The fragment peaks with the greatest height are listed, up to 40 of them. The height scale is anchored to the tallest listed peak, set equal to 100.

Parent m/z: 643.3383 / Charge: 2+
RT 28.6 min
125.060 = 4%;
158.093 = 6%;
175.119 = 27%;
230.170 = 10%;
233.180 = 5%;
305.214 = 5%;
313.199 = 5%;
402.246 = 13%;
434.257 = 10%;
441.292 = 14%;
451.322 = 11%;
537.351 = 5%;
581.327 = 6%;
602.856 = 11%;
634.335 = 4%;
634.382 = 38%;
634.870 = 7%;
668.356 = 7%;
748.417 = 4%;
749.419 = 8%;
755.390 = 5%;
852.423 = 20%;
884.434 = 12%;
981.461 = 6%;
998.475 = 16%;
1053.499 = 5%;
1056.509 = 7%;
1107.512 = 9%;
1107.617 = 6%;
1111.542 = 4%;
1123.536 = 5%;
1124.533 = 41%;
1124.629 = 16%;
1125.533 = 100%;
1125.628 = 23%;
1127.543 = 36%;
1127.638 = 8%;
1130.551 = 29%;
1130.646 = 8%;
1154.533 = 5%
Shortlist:
1. [+304.2071]-EFSSENLR (secure, 99%)
Mods: a TMTpro tag on the N-terminus | Formula: C49[13C]7H89N13[15N]2O19 | Backbone bonds with an ion: 7 of 7 | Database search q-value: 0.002 | Observed mass: 1284.662 Da | Cleavage: one end was not made by the enzyme
Assigned peaks: y1 +R = 175.12; y3 +NL = 402.25; y7 = 852.42; b1 +[+304.2071]-E = 434.26; b2 +F = 581.33; b3 +S = 668.36; b4 +S = 755.39; b5 +E = 884.43; b6 +N = 998.48; y1-NH3 = 158.09; precursor-H2O^2 = 634.34; whole tag = 305.21

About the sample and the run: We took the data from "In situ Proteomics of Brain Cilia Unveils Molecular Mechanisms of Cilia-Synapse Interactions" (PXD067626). The sample was sourced from Mus musculus. Sample details: extract: streptavidin-enriched biotinylated proteins; fraction: fraction 4. Digest: trypsin. MS/MS fragmentation: HCD.